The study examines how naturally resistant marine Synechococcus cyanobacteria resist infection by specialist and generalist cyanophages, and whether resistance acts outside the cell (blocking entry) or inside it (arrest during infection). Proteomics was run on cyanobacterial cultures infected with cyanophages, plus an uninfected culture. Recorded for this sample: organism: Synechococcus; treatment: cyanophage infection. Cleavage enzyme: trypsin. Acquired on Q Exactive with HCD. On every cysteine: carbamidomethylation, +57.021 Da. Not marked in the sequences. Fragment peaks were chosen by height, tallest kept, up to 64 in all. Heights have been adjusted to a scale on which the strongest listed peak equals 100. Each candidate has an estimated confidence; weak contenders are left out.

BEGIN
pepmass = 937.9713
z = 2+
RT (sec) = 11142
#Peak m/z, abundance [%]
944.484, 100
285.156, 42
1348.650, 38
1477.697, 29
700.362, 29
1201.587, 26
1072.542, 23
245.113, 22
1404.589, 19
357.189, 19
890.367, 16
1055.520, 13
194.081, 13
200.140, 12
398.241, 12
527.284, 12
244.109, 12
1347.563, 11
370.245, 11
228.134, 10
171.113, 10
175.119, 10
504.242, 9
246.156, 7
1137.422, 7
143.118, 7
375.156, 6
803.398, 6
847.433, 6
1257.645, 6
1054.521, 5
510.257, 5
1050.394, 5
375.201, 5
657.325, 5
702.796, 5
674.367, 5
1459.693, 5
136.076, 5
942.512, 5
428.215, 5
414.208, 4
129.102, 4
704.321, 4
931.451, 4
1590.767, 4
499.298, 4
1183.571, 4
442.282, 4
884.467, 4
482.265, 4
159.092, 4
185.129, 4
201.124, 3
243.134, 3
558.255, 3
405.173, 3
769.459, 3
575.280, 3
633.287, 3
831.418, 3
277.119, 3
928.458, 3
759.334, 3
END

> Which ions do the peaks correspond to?
ion	m/z
a2	143.118
b2	171.113
y1	175.119
int. NI-CO	200.140
int. NI	228.134
int. IE	243.134
y2	246.156
int. EF	277.119
b3	285.156
y3-H2O	357.189
a4	370.245
y3	375.201
b4	398.241
y4	504.242
b5-NH3	510.257
b5	527.284
b6-NH3	657.325
y6	700.362
b7	803.398
y7	847.433
b8	931.451
y8	944.484
y9-NH3	1055.520
y9	1072.542
y10-H2O	1183.571
y10	1201.587
y11	1348.650
y12-H2O	1459.693
y12	1477.697

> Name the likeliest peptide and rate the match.
AVNIEFEQPFPVEEAR (confidence 99%)